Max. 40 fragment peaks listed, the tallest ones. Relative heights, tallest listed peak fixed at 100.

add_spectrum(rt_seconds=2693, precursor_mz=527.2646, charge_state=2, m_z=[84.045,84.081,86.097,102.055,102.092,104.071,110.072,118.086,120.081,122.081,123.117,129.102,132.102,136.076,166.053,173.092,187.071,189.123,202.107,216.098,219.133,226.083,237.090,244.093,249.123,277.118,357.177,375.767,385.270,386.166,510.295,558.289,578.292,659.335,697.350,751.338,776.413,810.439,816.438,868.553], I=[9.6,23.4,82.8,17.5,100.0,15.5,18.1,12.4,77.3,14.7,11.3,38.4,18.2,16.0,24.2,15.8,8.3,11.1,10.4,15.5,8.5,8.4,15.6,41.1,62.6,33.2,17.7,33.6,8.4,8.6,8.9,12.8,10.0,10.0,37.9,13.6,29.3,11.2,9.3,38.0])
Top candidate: NELPLTHET, strong
Modified residues: none; Calculated mass: 1052.5138 Da; Error: +0.8 ppm; Cleavages seen: 3 of 8; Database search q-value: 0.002; From protein: Mucosa-associated lymphoid tissue lymphoma translocation protein 1 (MALT1, Q9UDY8); Protein's organism: Homo sapiens; Measured neutral mass: 1052.515 Da
Peak assignments: 386.166 y3, 697.350 y6, 810.439 y7, 244.093 b2, 357.177 b3, 102.055 y1-H2O, 226.083 b2-H2O, 216.098 a2, 578.292 int. PLTHE, 84.045 Imm-E-H2O, 86.097 Imm-L/I, 110.072 Imm-H

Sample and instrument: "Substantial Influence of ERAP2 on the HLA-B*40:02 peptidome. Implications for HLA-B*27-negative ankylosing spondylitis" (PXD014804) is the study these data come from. The sample under study is from Homo sapiens. Sample details: strain: HMy2.C1R transfected with HLA-B*40:02; material: B lymphoblastoid cells; extract: HLA class I-bound peptides (W6/32 immunoaffinity, acid elution). Was there a digestion step? No, the peptides were measured without protease treatment. Fragment spectra were generated by HCD and measured on Q Exactive.